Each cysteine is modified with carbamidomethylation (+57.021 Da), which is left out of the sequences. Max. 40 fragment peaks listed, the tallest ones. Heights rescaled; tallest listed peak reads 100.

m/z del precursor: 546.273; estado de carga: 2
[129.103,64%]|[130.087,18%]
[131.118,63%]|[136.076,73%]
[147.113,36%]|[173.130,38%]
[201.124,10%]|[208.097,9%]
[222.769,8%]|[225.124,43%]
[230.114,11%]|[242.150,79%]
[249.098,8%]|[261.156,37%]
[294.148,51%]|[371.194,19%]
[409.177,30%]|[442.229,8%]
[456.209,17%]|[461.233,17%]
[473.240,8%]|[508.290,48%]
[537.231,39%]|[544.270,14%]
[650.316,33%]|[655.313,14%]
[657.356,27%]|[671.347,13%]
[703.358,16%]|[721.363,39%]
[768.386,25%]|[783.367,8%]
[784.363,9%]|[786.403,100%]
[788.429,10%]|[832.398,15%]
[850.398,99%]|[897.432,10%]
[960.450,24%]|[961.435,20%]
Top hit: LQEAIQDM[Oxidation]K (prob. 99%)
Mods: oxidation on M8 | Share of listed intensity explained: 63% | Backbone bonds with an ion: 7 of 8 | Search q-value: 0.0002 | Residues the ladder does not order: L1-Q2
Marked peaks: 786.40 (y7-CH4SO), 850.40 (y7), 242.15 (b2), 129.10 (y1-H2O), 294.15 (y2), 225.12 (b2-NH3), 537.23 (y4), 721.36 (y6), 147.11 (y1), 650.32 (y5), 409.18 (y3), 657.36 (y6-CH4SO), 960.45 (y8-H2O), 961.44 (y8-NH3), 371.19 (b3), 130.09 (y1-NH3), 703.36 (y6-H2O), 832.40 (y7-H2O), 442.23 (b4)

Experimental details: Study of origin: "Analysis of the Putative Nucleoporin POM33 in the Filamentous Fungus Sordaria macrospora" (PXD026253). The specimen is from Sordaria macrospora. Experimental condition: material: mycelium; medium: biomalt maize medium (BMM), liquid; time: 3 days growth; extract: anti-TagRFP-T pulldown, in-gel tryptic digest. Digested with trypsin. Data acquired on Q Exactive HF. Fragment peaks have been charge-reduced to 1+ wherever their charge could be determined.